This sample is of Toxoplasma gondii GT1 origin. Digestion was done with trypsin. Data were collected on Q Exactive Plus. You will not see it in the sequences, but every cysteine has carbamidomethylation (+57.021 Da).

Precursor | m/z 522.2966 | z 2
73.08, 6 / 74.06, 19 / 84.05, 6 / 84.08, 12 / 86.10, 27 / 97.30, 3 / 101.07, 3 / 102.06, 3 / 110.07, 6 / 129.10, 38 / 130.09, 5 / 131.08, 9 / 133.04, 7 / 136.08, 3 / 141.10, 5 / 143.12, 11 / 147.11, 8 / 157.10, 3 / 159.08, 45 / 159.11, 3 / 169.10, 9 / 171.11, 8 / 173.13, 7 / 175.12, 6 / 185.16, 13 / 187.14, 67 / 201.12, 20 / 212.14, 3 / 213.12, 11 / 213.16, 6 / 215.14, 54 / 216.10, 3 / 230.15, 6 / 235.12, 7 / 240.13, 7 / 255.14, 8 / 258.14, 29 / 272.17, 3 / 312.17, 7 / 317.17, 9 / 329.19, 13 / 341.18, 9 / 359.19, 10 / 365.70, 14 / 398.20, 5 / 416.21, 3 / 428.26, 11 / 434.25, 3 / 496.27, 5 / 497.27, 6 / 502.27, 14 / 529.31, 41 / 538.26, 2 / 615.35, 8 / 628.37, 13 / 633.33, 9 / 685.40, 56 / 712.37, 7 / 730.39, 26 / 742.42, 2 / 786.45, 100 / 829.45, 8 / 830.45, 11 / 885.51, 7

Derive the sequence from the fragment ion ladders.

With a charge of 2+, the precursor at m/z 522.2966 amounts to 1042.579 Da as a neutral molecule.

y ladder from the C-terminus, baseline water + proton = 19.018:
y1 175.12: +156.10 = R
y2 272.17: +97.05 = P
y3 329.19: +57.02 = G
y4 428.26: +99.07 = V
y5 529.31: +101.05 = T
y6 628.37: +99.06 = V
y7 685.40: +57.03 = G
y8 786.45: +101.05 = T
y9 885.51: +99.06 = V
Interval from the last y ion to the full peptide (MH+): 158.08 = possibly A + S, or G + T (order not shown)

From a start of one proton (1.007), the b ions read from the N-terminal end:
b2 159.08: +158.07 = possibly A + S, or G + T (order not shown)
b3 258.14: +99.06 = V
b4 359.19: +101.05 = T
b5 416.21: +57.02 = G

These steps get as far as (158.07 Da)VTGVTVGPR, leaving the gaps open.

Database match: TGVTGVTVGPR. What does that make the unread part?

158.07 Da is TG, whose residues add up to 158.069.
Its calculated mass is 1042.577 Da, and the precursor gives 1042.579.

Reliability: 99%
Interpreted peaks:
mz,ion
74.06,a1
129.10,internal-GV-CO
131.08,a2
157.10,internal-GV
159.08,b2
173.13,internal-VT-CO
175.12,y1
201.12,internal-VT
230.15,a3
240.13,b3-H2O
255.14,y2-NH3
258.14,b3
272.17,y2
312.17,y3-NH3
329.19,y3
341.18,b4-H2O
359.19,b4
398.20,b5-H2O
416.21,b5
428.26,y4
434.25,y9-H2O 2+
497.27,b6-H2O
529.31,y5
628.37,y6
685.40,y7
786.45,y8
885.51,y9